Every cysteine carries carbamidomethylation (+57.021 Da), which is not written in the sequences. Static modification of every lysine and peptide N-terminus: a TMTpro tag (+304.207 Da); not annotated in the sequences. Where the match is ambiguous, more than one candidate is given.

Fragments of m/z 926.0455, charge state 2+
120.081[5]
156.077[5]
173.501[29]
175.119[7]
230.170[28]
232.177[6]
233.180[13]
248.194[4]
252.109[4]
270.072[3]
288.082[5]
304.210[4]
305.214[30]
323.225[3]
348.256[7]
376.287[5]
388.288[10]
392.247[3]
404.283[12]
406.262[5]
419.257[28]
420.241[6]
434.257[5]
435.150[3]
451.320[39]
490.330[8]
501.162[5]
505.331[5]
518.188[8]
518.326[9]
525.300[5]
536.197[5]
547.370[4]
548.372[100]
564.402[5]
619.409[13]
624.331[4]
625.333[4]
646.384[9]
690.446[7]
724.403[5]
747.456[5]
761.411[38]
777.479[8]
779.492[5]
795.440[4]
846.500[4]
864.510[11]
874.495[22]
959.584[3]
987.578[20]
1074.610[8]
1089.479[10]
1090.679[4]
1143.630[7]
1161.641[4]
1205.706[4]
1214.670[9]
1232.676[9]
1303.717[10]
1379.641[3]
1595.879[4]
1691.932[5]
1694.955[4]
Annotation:
cleaved tag	305.214
b1	419.257
y1	451.320
a2	490.330
b2	518.326
y2	548.372
y3	619.409
b3	646.384
y4	690.446
b4	761.411
y5	777.479
y6-H2O	846.500
y6	864.510
b5	874.495
y7-H2O	959.584
b6	987.578
b7	1074.610
y8	1090.679
b8-H2O	1143.630
b8	1161.641
y9	1205.706
b9-H2O	1214.670
b9	1232.676
b10	1303.717
Sequence: NVQDLLSSAAPK
ID confidence: 99%
PTMs: only the fixed ones | Elemental formula: C69[13C]14H141N17[15N]4O25 | Intensity explained: 61% | Backbone bonds with an ion: 11 of 11 | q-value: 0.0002 | Taxon: Rattus norvegicus | Neutral mass: 1850.076 Da | Residues whose order the peaks leave open: none

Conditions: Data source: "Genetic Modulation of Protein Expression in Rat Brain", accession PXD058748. The sample was sourced from Rattus norvegicus. Experimental condition: material: whole brain. Protein digestion was performed with trypsin. Instrument = Orbitrap Fusion; fragmentation = HCD.